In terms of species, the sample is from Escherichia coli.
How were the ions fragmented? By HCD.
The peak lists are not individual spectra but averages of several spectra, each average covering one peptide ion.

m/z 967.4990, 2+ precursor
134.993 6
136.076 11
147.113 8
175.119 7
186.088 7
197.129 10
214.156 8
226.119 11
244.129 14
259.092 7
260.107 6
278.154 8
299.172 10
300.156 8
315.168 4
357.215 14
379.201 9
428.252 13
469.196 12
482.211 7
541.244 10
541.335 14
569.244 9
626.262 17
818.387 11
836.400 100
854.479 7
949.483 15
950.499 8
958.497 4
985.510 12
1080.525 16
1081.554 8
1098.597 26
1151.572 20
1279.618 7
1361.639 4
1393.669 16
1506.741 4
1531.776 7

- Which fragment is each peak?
  147.113 [y1], 278.154 [y2], 379.201 [y3], 482.211 [y4], 569.244 [y5], 626.262 [y6], 836.400 [y8], 949.483 [y9], 1080.525 [y10], 1151.572 [y11], 1279.618 [y12], 1393.669 [y13], 1506.741 [y14], 244.129 [b2], 357.215 [b3], 428.252 [b4], 541.335 [b5], 854.479 [b8], 985.510 [b9], 1098.597 [b10], 818.387 [y8-18], 226.119 [b2-18], 958.497 [p-18^2], 299.172 [internal-ALN], 300.156 [internal-DLA], 950.499 [y9 13C]

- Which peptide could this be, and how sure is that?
  KDLALNQAMIPLGSCTMK
Probability correct: 0.99
Alternatives: -

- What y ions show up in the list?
  y1, y2, y3, y4, y5, y6, y8, y9, y10, y11, y12, y13 and y14.

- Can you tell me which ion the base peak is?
  The annotation at m/z 836.400 is y8, which stands for the last 8 residues (PLGSCTMK), charge 1+.